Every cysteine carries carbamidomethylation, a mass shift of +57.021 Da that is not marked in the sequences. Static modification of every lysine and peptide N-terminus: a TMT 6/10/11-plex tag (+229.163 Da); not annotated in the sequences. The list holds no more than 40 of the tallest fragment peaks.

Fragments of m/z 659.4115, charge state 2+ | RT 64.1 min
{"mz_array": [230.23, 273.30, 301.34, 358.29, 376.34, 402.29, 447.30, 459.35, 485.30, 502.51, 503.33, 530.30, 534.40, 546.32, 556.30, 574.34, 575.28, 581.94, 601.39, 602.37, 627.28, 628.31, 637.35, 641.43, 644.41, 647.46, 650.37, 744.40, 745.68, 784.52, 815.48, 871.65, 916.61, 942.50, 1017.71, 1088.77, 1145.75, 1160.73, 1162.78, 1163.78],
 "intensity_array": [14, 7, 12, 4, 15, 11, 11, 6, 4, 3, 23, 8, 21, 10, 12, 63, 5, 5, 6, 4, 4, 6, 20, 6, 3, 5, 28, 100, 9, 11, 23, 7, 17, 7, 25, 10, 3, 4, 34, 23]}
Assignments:
376.34: y1
447.30: y2
534.40: y3
647.46: y4
744.40: y5
815.48: y6
916.61: y7
1017.71: y8
301.34: b1
402.29: b2
503.33: b3
574.34: b4
784.52: b6
871.65: b7
942.50: b8
358.29: y1-18
485.30: b3-18
556.30: b4-18
273.30: a1
650.37: p-18(2+)
575.28: b4 isotope
Match: ATTAPISAK
Conf.: 0.99
Explained intensity: 70%
Bond coverage: 8 of 8
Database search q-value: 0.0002
Residues whose order the peaks leave open: none

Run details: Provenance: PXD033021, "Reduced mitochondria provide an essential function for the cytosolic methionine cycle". Species of origin: Paratrimastix pyriformis. The protease used was trypsin. Measured on Orbitrap Fusion (CID). The fragment scans are low resolution (about ±0.5 m/z).